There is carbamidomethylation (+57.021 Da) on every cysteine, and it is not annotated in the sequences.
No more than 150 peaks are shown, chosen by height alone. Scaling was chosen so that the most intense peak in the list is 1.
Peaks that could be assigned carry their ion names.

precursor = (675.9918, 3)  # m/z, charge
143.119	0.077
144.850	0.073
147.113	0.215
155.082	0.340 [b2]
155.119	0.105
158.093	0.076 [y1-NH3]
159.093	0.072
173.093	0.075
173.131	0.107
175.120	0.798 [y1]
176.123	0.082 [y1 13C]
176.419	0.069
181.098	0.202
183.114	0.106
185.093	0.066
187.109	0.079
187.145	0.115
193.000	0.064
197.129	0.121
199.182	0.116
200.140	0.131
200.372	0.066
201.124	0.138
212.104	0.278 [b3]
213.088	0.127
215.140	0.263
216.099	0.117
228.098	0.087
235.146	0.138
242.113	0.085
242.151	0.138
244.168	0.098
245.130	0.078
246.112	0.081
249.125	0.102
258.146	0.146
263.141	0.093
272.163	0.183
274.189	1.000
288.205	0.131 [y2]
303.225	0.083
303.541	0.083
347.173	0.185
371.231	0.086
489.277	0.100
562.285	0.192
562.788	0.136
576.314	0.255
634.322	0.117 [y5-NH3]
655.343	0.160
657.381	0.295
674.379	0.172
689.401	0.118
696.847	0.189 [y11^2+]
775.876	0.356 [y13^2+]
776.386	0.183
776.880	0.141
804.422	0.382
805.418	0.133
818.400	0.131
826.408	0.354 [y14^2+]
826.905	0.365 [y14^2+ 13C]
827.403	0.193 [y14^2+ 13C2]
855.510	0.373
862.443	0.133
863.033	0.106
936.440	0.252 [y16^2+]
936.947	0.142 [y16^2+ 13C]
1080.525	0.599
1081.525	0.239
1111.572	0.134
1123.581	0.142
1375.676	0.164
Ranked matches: {"GPGYTSAPTEEERESFLR": 0.90}
Mods: none
Calculated mass: 2024.9439 Da
Mass error: +4.7 ppm
Explained intensity: 28%
Bond coverage: 7 of 17
Protein: Isoform 3 of Fragile X messenger ribonucleoprotein 1 (Fmr1, P35922-3)
Position in protein: 484-501
Protein's organism: Mus musculus
Neutral mass: 2024.954 Da
Residues whose order the peaks leave open: G1-P2, S6-A7, P8-F16

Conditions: Organism(s): Mus musculus. Recorded for this sample: strain: C57BL/6; material: testis extract; genotype: Mael knockout; time: 3 months of age; treatment: anti-ORF1p immunoprecipitation; rnase treatment: none. Peptides were produced with trypsin as the protease. Recorded with HCD fragmentation (instrument: Q Exactive).